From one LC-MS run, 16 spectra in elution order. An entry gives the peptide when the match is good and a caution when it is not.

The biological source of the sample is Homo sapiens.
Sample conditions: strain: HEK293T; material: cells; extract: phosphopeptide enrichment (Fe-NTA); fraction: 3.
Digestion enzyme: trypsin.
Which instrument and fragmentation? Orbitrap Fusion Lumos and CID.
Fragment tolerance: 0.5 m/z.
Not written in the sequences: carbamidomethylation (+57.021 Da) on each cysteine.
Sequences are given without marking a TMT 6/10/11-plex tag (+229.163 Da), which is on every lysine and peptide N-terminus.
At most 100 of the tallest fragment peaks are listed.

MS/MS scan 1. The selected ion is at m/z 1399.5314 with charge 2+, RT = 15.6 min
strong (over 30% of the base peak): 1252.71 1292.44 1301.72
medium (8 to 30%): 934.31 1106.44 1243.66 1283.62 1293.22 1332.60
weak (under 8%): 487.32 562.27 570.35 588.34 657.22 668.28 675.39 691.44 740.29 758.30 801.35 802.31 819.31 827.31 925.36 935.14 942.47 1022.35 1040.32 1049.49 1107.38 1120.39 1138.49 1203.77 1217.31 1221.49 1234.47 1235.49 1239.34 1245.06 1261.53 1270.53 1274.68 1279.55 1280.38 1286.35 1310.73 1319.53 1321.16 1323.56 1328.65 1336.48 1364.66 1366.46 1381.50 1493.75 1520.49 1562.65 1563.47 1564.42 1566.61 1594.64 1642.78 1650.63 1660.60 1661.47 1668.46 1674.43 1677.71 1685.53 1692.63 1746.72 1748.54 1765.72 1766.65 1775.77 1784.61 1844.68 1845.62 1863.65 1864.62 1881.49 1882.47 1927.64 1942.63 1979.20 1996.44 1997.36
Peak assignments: y3+ +GEK (562.27), y5+ +QE (819.31), y6+ +D (934.31), y8+ +GD (1106.44), y9+ +E (1235.49), y10+ +E (1364.66), y11+ +E (1493.75), y12+ +S(ph) (1660.60), b4+ (588.34), b8+ (1138.49), b12+ (1692.63), b14+ +GD (1864.62), y5-NH3+ (802.31), y12-H3PO4+ (1562.65), y13-H3PO4+ (1677.71), y14-H3PO4+ (1844.68), b6-H3PO4+ (758.30), b7-H3PO4+ (925.36), b8-H3PO4+ (1040.32), b10-H3PO4+ (1336.48), b12-H3PO4+ (1594.64), y6+ iso1 (935.14), y8+ iso1 (1107.38), y12+ iso1 (1661.47), y14-H3PO4+ iso1 (1845.62)
Assignment: TGVTST(ph)S(ph)DS(ph)EEEGDDQEGEK [about even]; else TGVTS(ph)TS(ph)DS(ph)EEEGDDQEGEK [less likely]; else TGVT(ph)STS(ph)DS(ph)EEEGDDQEGEK [less likely]
These differ only in where the modification sits.

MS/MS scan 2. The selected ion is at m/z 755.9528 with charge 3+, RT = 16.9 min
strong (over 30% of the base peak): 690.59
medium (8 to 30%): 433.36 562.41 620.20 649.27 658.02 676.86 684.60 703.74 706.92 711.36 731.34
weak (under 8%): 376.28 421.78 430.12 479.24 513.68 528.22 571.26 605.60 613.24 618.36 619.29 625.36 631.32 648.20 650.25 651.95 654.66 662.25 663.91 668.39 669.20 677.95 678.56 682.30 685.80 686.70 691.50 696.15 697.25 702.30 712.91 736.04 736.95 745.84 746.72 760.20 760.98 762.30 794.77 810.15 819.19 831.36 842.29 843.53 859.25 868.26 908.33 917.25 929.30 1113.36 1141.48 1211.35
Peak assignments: y2+ +GK (433.36), y3+ +E (562.41), y4+ +S (649.27), y5+ +I (762.30), y9++ (663.91), y12++ +S(ph)GS(ph) (859.25), b6++ (528.22), b8++ +S(ph)D (669.20), b12++ (917.25), y4-H2O+ (631.32), b6-H3PO4++ (479.24), b8-H3PO4++ (620.20), b9-H3PO4++ (703.74), b12-H3PO4++ (868.26), b12-H2O++ (908.33), y4+ iso1 (650.25)
Assignment: RYS(ph)GS(ph)DS(ph)DS(ph)ISEGK [highly likely]; else RY(ph)S(ph)GSDS(ph)DS(ph)ISEGK [less likely]
These differ only in where the modification sits.

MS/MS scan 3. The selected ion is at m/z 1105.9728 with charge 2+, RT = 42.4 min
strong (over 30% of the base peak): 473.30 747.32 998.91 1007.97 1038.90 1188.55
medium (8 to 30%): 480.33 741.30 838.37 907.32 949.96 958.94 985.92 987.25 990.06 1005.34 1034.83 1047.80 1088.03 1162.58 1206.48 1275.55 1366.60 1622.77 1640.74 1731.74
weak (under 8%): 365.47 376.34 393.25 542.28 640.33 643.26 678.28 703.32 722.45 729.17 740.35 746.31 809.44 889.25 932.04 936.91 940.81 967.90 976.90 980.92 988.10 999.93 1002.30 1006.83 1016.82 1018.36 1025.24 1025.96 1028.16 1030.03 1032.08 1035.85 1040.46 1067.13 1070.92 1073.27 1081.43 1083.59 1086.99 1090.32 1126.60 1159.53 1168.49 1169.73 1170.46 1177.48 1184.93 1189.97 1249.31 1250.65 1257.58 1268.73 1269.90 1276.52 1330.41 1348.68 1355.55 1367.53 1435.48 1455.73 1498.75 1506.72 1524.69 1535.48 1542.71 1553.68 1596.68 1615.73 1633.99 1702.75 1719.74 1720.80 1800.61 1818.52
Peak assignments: y1+ +K (376.34), y2+ +P (473.30), y3+ +S(ph) (640.33), y4+ +T (741.30), y5+ +P (838.37), y6+ +S(ph) (1005.34), y7+ +Y (1168.49), y9+ +PT (1366.60), y12+ +PTS(ph) (1731.74), b1+ +Y (393.25), b2+ +S (480.33), b4+ +PT (678.28), b8+ (1206.48), y3-H3PO4+ (542.28), y4-H3PO4+ (643.26), y5-H3PO4+ (740.35), y6-H3PO4+ (907.32), y13-H3PO4+ (1720.80), b5-H3PO4+ (747.32), b8-H2O+ (1188.55), b9-H3PO4+ (1275.55), b9-H2O+ (1355.55), b11-H2O+ (1553.68), b12-H3PO4+ (1640.74), b9-H3PO4+ iso1 (1276.52), y9+ iso1 (1367.53)
Assignment: YSPTS(ph)PTYS(ph)PTS(ph)PK [highly likely]

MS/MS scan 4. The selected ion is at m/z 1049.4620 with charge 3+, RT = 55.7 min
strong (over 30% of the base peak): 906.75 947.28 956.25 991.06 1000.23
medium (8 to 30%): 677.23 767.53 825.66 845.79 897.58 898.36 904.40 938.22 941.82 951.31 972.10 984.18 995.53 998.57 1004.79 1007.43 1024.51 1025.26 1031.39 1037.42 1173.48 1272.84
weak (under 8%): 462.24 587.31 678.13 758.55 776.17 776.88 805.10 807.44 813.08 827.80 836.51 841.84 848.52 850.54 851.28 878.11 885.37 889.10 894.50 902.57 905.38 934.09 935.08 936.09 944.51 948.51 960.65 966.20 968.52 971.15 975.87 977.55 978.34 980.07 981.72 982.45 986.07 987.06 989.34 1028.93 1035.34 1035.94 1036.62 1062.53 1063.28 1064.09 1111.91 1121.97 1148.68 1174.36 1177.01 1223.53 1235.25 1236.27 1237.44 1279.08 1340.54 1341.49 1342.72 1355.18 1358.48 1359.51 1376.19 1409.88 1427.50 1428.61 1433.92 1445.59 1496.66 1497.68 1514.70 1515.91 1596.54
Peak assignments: y4+ (462.24), y6+ +SQ (677.23), y9+ +ETQ (1035.34), y14++ (767.53), y16++ +SS(ph) (894.50), y17++ +S (938.22), b7+ (984.18), b11+ (1358.48), b12+ +S (1445.59), b16++ (956.25), b10-H3PO4+ (1173.48), b11-H2O+ (1340.54), b12-H2O+ (1427.50), b16-H3PO4++ (906.75), b16-H2O++ (947.28), b18-H3PO4++ (1007.43), y6+ iso1 (678.13), b10-H3PO4+ iso1 (1174.36), b11+ iso1 (1359.51)
Assignment: S(ph)QSSEGVSSLSSS(ph)PSNSLETQSQSLSR picked at isotope +1 [less likely]; else SQSSEGVSS(ph)LSSS(ph)PSNSLETQSQSLSR picked at isotope +1 [less likely]; else SQS(ph)SEGVSSLSSS(ph)PSNSLETQSQSLSR picked at isotope +1 [less likely]; else SQSS(ph)EGVSSLSSS(ph)PSNSLETQSQSLSR picked at isotope +1 [less likely]
These differ only in where the modification sits.

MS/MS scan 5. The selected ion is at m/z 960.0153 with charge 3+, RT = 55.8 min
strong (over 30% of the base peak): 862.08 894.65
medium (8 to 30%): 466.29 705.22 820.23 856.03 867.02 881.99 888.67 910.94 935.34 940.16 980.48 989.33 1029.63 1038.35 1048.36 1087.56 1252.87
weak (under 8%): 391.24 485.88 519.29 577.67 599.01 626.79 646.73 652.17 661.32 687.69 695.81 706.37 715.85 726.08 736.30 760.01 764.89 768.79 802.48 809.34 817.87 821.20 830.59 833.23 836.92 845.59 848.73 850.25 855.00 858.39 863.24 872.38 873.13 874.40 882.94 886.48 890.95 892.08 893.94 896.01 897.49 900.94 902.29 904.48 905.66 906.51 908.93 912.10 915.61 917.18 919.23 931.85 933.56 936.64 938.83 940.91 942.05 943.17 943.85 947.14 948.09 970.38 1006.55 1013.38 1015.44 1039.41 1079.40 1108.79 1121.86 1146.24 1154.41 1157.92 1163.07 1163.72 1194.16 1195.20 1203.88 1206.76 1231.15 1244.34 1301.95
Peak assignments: y5+ (705.22), y6+ +D (820.23), y8+ +EV (1048.36), y10++ +ED (646.73), y18++ (1206.76), b2+ +VH (466.29), b6+ (970.38), b13++ (980.48), b14++ +V (1029.63), b15++ +D (1087.56), y13-H2O++ (862.08), b8-H3PO4+ (1154.41), b8-H3PO4++ (577.67), b11-H3PO4++ (809.34), b12-H3PO4++ (867.02), b15-H3PO4++ (1038.35), b18-H3PO4++ (1252.87), y5+ iso1 (706.37), y6+ iso1 (821.20)
Assignment: VHPYEDS(ph)DS(ph)S(ph)EDEVDWQDTR [highly likely]

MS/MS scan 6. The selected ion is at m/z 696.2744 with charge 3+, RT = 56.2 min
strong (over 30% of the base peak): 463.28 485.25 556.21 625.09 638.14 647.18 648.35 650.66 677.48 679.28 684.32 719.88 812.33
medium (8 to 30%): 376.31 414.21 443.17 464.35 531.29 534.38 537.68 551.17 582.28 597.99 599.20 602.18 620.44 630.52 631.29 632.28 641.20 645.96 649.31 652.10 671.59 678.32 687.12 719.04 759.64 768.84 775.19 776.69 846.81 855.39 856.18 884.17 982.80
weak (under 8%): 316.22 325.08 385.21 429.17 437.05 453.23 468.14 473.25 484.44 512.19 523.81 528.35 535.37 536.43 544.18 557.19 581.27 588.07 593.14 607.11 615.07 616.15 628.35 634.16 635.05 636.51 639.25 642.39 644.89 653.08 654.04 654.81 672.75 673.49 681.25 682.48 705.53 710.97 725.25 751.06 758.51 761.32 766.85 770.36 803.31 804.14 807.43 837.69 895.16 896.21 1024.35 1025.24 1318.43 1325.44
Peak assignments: y4+ (551.17), y5+ +S (638.14), y7+ +DM (884.17), y7++ (443.17), y10++ +S(-h2o)DE (599.20), b2+ +DW (531.29), b4+ +ED (775.19), b7++ +DS(-h2o)D (537.68), b8++ +E (602.18), b9+ +D (1318.43), b11++ +MS (768.84), b9-H2O++ (650.66), a3+ (632.28), y5+ iso1 (639.25)
Assignment: DWEDDS(-h2o)DEDMSNFDR [more likely than not]; else DWEDDSD(-h2o)EDMSNFDR [less likely]
These differ only in where the modification sits.

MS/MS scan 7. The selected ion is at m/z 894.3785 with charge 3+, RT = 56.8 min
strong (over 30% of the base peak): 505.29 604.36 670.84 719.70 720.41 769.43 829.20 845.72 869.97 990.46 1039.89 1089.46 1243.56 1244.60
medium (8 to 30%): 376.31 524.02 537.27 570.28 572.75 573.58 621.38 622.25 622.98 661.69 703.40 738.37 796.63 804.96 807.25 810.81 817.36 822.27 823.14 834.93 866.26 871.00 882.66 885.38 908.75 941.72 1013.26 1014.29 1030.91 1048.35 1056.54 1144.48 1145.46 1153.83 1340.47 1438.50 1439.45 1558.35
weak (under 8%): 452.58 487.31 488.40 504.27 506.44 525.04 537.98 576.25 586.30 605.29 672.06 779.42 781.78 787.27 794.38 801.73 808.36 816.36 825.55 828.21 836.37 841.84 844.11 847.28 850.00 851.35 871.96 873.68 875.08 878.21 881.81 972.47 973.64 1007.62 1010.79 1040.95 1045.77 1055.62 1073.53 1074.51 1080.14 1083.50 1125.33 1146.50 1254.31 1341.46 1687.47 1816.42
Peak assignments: none
Assignment: unidentified

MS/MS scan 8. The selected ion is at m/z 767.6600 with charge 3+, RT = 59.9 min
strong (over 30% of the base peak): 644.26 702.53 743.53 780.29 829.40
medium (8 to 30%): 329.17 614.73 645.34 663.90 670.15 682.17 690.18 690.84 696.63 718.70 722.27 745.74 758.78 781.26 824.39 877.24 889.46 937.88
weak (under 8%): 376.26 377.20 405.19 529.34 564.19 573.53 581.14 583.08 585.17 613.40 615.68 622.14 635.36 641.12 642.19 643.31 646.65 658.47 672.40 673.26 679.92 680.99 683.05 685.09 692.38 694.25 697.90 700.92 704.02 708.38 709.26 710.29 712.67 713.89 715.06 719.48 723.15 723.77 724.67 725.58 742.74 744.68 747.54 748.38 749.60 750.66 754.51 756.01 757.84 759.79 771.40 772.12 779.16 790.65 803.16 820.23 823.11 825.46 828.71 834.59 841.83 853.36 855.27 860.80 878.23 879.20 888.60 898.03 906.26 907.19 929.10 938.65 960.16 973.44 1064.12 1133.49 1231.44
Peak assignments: y3+ +PGR (329.17), y5+ +AT(ph) (581.14), y7+ +GA (709.26), y8+ +A (780.29), y9+ +P (877.24), y13++ (690.18), y15++ +PT(ph) (829.40), b2+ +IW (529.34), b3+ +D (644.26), y8-H3PO4+ (682.17), b5-H3PO4+ (824.39), b9-H3PO4++ (663.90), b15-H3PO4++ (937.88), b3+ iso1 (645.34), y8+ iso1 (781.26), y9+ iso1 (878.23)
Assignment: IWDPT(ph)PSHT(ph)PAGAAT(ph)PGR [more likely than not]; else IWDPT(ph)PS(ph)HTPAGAAT(ph)PGR [less likely]
These differ only in where the modification sits.

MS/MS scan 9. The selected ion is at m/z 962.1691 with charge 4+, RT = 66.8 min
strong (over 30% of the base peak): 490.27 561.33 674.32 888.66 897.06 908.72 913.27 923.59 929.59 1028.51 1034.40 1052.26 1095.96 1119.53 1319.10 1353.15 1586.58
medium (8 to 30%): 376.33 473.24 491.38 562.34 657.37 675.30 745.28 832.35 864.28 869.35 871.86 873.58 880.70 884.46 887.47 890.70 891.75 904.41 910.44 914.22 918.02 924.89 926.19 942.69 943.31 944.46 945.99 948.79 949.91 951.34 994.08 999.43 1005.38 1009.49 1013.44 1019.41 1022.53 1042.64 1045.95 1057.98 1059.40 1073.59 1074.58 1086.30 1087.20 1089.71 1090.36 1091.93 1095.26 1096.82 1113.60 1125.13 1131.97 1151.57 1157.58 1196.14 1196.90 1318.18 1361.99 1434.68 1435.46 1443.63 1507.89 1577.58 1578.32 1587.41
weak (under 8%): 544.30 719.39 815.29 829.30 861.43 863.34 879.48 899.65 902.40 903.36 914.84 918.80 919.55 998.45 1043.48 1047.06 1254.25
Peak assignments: y1+ +K (376.33), y2+ +N (490.27), y3+ +A (561.33), y4+ +L (674.32), y14++ (914.84), y22+++ (929.59), b7+ (1059.40), b13++ (887.47), b15++ +DE (1009.49), b20++ (1318.18), b21++ +S (1361.99), b25++ (1586.58), y2-NH3+ (473.24), y3-NH3+ (544.30), y4-NH3+ (657.37), a6+ (902.40), b5-H3PO4+ or y5+ (745.28), y6+ or b6-H3PO4+ (832.35), y18++ or b18++ (1196.14), y2+ iso1 (491.38), y3+ iso1 (562.34), y4+ iso1 (675.30)
Assignment: ES(ph)DSDSEGPIQYRDEEDEDESYQSALANK picked at isotope +1 [less likely]; else ESDS(ph)DSEGPIQYRDEEDEDESYQSALANK picked at isotope +1 [less likely]; else ESDSDSEGPIQY(ph)RDEEDEDESYQSALANK picked at isotope +1 [less likely]; else ESDSDS(ph)EGPIQYRDEEDEDESYQSALANK picked at isotope +1 [less likely]
These differ only in where the modification sits.

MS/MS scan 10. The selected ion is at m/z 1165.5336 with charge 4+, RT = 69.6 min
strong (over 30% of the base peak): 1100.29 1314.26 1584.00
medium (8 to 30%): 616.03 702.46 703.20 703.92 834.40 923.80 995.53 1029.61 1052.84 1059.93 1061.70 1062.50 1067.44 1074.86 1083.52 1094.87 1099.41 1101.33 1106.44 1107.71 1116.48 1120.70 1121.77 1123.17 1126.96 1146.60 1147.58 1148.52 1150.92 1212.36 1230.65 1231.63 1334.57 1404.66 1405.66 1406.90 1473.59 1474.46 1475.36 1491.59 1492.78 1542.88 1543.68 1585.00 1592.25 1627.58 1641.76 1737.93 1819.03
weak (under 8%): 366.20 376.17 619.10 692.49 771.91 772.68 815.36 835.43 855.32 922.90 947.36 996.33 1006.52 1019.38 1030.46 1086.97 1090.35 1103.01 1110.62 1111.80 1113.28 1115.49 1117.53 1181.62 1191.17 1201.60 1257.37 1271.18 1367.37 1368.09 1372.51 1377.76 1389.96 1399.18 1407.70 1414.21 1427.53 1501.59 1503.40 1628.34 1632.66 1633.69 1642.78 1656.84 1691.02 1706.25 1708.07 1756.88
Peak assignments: y1+ +K (376.17), y5+ (834.40), y9++ (616.03), y12+ +PTN (1542.88), y12++ (771.91), y17++ (1029.61), y28++ (1627.58), b10+ (1404.66), y8-NH3+ (1116.48), y19-H2O++ (1121.77), y23-H2O++ (1314.26), b11-H3PO4+ (1473.59), b19-H3PO4++ (1150.92), y9+ or y21++ (1230.65), y5+ iso1 (835.43), y8-NH3+ iso1 (1117.53), b11-H3PO4+ iso1 (1474.46)
Assignment: ENGQFEENNLS(ph)PNETNATVSDNVSQSPTNPGEISQNEK picked at isotope +2 [less likely]; else ENGQFEENNLSPNET(ph)NATVSDNVSQSPTNPGEISQNEK picked at isotope +2 [less likely]; else ENGQFEENNLSPNETNATVS(ph)DNVSQSPTNPGEISQNEK picked at isotope +2 [less likely]; else EN(deam)GQFEENNLS(ph)PNETNATVSDNVSQSPTNPGEISQNEK picked at isotope +1 [less likely]

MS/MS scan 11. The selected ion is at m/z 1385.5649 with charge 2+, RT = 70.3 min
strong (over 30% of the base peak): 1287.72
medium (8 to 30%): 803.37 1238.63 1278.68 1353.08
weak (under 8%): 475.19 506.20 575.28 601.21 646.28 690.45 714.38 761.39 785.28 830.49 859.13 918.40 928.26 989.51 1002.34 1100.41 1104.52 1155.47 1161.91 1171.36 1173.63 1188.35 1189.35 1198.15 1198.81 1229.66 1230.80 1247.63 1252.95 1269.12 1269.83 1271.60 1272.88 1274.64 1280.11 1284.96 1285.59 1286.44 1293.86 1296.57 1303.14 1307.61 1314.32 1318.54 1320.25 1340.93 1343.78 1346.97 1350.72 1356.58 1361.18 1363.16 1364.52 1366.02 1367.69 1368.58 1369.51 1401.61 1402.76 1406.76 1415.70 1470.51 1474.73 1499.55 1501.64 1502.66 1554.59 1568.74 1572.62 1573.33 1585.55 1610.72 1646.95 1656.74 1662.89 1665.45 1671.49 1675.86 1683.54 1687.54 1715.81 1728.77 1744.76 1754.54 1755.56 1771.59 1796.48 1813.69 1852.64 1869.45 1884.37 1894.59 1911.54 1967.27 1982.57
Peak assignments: y5+ (690.45), y6+ +L (803.37), y7+ +D (918.40), y8+ +A (989.51), y9+ +D (1104.52), y10+ +S(ph) (1271.60), y12+ +DD (1501.64), y13+ +A (1572.62), y15+ +GD (1744.76), y16+ +S(ph) (1911.54), b2+ +YL (506.20), b5+ +S(ph)AD (859.13), b11+ (1499.55), y10-H3PO4+ (1173.63), y11-NH3+ (1369.51), y13-H3PO4+ (1474.73), y16-H3PO4+ (1813.69), b3-H3PO4+ (575.28), b4-H3PO4+ (646.28), b5-H3PO4+ (761.39), b6-H3PO4+ (928.26), b8-H3PO4+ (1100.41), b9-H3PO4+ (1171.36), b10-H3PO4+ (1286.44), b11-H3PO4+ (1401.61), b13-H3PO4+ (1683.54), b14-H3PO4+ (1754.54), b15-H3PO4+ (1869.45), b16-H3PO4+ (1982.57), a10+ (1356.58), b11-H3PO4+ iso1 (1402.76), y12+ iso1 (1502.66), b14-H3PO4+ iso1 (1755.56)
Assignment: YLS(ph)ADS(ph)GDADDS(ph)DADLGSAVK [almost certain]

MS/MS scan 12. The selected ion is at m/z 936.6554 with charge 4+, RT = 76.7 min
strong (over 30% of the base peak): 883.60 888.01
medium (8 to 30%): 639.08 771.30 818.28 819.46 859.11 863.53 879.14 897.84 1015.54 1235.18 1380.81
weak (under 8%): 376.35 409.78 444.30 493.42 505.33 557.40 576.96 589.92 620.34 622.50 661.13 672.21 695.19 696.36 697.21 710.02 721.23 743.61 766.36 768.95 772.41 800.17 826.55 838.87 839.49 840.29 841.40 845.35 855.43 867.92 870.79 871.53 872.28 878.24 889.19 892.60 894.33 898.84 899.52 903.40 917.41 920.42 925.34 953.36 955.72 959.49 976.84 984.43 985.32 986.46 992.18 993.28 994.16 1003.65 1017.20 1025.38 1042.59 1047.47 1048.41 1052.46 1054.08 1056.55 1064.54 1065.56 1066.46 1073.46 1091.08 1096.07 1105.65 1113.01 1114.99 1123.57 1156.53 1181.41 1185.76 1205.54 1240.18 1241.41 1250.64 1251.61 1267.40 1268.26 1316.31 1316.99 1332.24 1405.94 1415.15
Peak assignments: y2+ +EK (505.33), y3+ +D (620.34), y4+ +T (721.23), y5+ +P (818.28), y8++ +YQS(ph) (639.08), y12++ (888.01), b4+ (672.21), b5+ +V (771.30), b6-H3PO4+ (840.29), b5+ iso1 (772.41), b6-H3PO4+ iso1 (841.40)
Assignment: TLEVVS(ph)PSQS(ph)VTGS(ph)AGHTPYYQS(ph)PTDEK [less likely]; else TLEVVS(ph)PSQS(ph)VTGSAGHT(ph)PYYQS(ph)PTDEK [less likely]; else TLEVVSPS(ph)QS(ph)VTGS(ph)AGHTPYYQS(ph)PTDEK [less likely]; else TLEVVSPS(ph)QS(ph)VTGSAGHT(ph)PYYQS(ph)PTDEK [less likely]
These differ only in where the modification sits.

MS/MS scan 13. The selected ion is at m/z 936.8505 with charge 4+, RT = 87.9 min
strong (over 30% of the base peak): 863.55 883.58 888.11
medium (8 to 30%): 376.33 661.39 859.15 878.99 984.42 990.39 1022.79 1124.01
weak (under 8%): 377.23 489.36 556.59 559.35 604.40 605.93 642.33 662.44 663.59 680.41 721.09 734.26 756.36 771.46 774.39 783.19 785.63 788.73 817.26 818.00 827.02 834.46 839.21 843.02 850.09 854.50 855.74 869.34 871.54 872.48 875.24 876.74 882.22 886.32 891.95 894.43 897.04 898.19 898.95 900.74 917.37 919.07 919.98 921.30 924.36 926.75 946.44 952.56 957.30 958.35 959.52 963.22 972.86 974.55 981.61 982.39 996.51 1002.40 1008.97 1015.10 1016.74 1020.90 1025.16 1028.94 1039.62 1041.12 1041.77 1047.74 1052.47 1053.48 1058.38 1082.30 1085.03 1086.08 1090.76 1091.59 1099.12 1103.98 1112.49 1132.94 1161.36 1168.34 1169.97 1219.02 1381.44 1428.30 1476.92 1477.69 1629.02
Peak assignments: y1+ +K (376.33), y2+ +I (489.36), y3+ +D (604.40), y4+ +G (661.39), y5+ +I (774.39), y7+ +VT (974.55), y13++ (843.02), y17++ (1099.12), b3+ +VTE (559.35), b5+ +T(ph)E (869.34), b6+ +D (984.42), b9+ +DS(ph)D (1381.44), b4-H3PO4+ (642.33), b5-H3PO4+ (771.46), b13-H3PO4++ (924.36), b16-H3PO4++ (1103.98), b17-H3PO4++ (1161.36), b18-H3PO4++ (1219.02), y1+ iso1 (377.23), y4+ iso1 (662.44)
Assignment: VTET(ph)EDDS(ph)DS(ph)DS(ph)DDDEDDVHVTIGDIK [more likely than not]; else VT(ph)ETEDDS(ph)DS(ph)DS(ph)DDDEDDVHVTIGDIK [less likely]
These differ only in where the modification sits.

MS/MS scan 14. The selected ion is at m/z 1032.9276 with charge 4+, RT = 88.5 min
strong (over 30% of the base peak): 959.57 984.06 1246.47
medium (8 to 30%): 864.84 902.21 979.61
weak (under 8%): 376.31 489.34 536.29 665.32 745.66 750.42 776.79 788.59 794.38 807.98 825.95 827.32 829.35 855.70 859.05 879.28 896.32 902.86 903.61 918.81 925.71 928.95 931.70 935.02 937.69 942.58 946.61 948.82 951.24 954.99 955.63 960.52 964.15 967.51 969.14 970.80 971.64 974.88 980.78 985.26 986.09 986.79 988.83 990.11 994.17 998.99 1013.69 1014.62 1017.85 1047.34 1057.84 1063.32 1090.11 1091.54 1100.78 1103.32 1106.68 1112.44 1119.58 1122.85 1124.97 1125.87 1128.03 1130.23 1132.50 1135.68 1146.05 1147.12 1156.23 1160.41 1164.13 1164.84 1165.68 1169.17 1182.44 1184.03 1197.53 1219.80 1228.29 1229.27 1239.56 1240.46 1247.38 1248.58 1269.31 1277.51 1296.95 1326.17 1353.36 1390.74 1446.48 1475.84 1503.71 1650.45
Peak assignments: y1+ +K (376.31), y3+ +EC (665.32), y4+ +E (794.38), b8+ (1091.54), b18++ (1124.97), b21+++ +DDL (864.84), b22++ +L (1353.36), y10-H3PO4++ (776.79), b7-NH3+ (959.57), y21-H2O+++ or y21-NH3+++ (984.06), b7-NH3+ iso1 (960.52)
Assignment: QSVTSFPDADAFHHQVHDDDLLS(ph)S(ph)S(ph)EEECK [less likely]; else QS(ph)VTSFPDADAFHHQVHDDDLLSS(ph)S(ph)EEECK [less likely]; else QSVTS(ph)FPDADAFHHQVHDDDLLSS(ph)S(ph)EEECK [less likely]; else QSVT(ph)SFPDADAFHHQVHDDDLLSS(ph)S(ph)EEECK [less likely]
These differ only in where the modification sits.

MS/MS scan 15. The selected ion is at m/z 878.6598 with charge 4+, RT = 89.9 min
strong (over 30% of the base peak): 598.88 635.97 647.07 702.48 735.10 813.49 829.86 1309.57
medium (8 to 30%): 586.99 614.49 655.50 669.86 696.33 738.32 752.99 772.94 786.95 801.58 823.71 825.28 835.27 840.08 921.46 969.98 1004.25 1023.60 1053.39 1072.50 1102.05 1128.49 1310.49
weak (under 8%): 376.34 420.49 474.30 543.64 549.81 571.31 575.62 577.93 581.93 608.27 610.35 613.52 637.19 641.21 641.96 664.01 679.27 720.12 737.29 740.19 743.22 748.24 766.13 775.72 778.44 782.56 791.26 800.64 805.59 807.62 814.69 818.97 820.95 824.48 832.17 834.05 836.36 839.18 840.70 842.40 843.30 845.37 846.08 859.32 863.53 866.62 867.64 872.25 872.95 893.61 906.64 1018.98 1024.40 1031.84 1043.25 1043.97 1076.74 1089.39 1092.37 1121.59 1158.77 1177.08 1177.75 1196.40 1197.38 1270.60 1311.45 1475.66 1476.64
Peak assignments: y1+ +K (376.34), y3+ +PH (610.35), y9+ (1270.60), y9++ (635.97), y14++ (921.46), y15++ +P (969.98), y15+++ (647.07), y17++ +PS(ph) (1102.05), y17+++ (735.10), y18++ +L (1158.77), y18+++ (772.94), b8++ (598.88), b9+ +L (1309.57), b9++ (655.50), y4-H3PO4+ (679.27), y9-H3PO4++ (586.99), b11-H3PO4+ (1475.66), b11-H3PO4++ (738.32), b12-H3PO4++ (786.95), b13-H3PO4++ (835.27), b17-H3PO4++ (1072.50), y17-H3PO4+++ or y16+++ (702.48), b9+ iso1 (1310.49), b11-H3PO4+ iso1 (1476.64)
Assignment: EVHDELEDLPS(ph)PPPPLS(ph)PPPTTS(ph)PHK [highly likely]; else EVHDELEDLPS(ph)PPPPLS(ph)PPPTT(ph)SPHK [less likely]
These differ only in where the modification sits.

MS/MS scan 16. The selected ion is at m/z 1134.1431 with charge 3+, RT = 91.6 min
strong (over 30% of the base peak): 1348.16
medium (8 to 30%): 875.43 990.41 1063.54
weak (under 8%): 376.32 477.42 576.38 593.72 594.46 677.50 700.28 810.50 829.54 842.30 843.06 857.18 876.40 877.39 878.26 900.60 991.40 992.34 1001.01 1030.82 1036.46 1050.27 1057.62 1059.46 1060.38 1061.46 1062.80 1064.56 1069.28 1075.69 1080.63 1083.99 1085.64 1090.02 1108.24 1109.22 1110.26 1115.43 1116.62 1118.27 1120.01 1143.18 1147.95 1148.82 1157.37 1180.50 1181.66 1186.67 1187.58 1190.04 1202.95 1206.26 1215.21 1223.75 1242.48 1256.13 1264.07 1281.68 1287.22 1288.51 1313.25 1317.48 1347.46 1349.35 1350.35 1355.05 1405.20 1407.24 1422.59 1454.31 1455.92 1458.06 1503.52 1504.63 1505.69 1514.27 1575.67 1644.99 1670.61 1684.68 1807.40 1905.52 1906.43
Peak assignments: y6+ (875.43), y7+ +D (990.41), y14++ (900.60), y16++ +S(ph)F (1057.62), b8+ (1287.22), b9+ +S(ph) (1454.31), b10-H3PO4+ (1503.52), b17-H3PO4++ (1157.37), y6+ iso1 (876.40)
Assignment: QFDEES(ph)LES(ph)FS(ph)SM(ox)PDPVDPTTVTK [about even]; else QFDEES(ph)LES(ph)FSS(ph)M(ox)PDPVDPTTVTK [less likely]; else QFDEES(ph)LESFS(ph)S(ph)M(ox)PDPVDPTTVTK [less likely]; else QFDEESLES(ph)FS(ph)S(ph)M(ox)PDPVDPTTVTK [less likely]
These differ only in where the modification sits.